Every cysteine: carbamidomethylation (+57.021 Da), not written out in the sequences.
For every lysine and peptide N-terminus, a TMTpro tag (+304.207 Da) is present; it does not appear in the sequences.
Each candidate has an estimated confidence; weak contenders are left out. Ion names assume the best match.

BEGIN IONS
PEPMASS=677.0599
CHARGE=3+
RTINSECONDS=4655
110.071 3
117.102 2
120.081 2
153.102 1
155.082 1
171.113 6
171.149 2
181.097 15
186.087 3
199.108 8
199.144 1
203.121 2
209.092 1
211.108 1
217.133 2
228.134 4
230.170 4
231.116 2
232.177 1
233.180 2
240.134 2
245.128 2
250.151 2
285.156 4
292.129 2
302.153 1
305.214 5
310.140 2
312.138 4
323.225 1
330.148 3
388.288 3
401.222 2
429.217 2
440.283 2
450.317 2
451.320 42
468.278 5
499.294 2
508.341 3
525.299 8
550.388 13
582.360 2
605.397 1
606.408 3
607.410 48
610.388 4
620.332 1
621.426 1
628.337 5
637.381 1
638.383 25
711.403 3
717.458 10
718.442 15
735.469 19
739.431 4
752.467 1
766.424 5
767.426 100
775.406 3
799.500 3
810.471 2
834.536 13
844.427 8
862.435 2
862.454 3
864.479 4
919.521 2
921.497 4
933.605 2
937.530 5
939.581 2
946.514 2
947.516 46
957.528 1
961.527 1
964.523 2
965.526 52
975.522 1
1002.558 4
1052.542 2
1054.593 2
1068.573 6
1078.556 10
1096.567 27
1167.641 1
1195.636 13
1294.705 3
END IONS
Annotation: {"171.113": "int. GI", "171.149": "int. VV-CO", "181.097": "int. PT-H2O", "186.087": "int. QG", "199.108": "int. PT", "199.144": "int. VV", "203.121": "int. MV-CO", "228.134": "int. VQ", "231.116": "int. MV", "285.156": "int. VQG", "305.214": "cleaved tag", "312.138": "int. PTM-H2O", "330.148": "int. PTM", "429.217": "int. PTMV", "440.283": "a1", "451.320": "y1", "468.278": "b1", "525.299": "b2", "550.388": "y2", "607.410": "y3", "610.388": "a3", "638.383": "b3", "717.458": "y4-H2O", "718.442": "y4-NH3", "735.469": "y4", "739.431": "a4", "767.426": "b4", "834.536": "y5", "864.479": "b5", "933.605": "y6", "937.530": "a6", "947.516": "b6-H2O", "965.526": "b6", "1068.573": "a7", "1078.556": "b7-H2O", "1096.567": "b7", "1167.641": "a8", "1195.636": "b8", "1294.705": "b9"}
Best match: YGIEPTMVVQGVK
Estimated probability: 99%
Mods: only the fixed ones | Chemical formula: C80[13C]14H155N17[15N]4O25S | Monoisotopic mass: 2028.1575 Da | Error: +0.2 ppm | Bonds covered: 12 of 12 | Source protein: Ubiquitin-like modifier activating enzyme 6 (Uba6, A0ABK0LTY5) | Protein positions: 1243-1255 | Species: Rattus norvegicus | Stretches of unproven order: none
Probably mixed in: GHEFSIPFVEMK (3+), giving b2 499.294, y2 582.360, b3 628.337, y3 711.403, b4 775.406, y4 810.471, b5 862.435, b6 975.522, y6 1054.593

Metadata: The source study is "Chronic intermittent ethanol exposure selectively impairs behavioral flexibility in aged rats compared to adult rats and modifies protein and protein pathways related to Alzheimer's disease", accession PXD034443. Sample from Rattus norvegicus. The sample: material: hippocampus; time: aged (70 weeks old at start); tmt mix: ethanol gavage and water gavage rats; fraction: 9. The peptides come from proteins digested with trypsin. Measured on Q Exactive HF.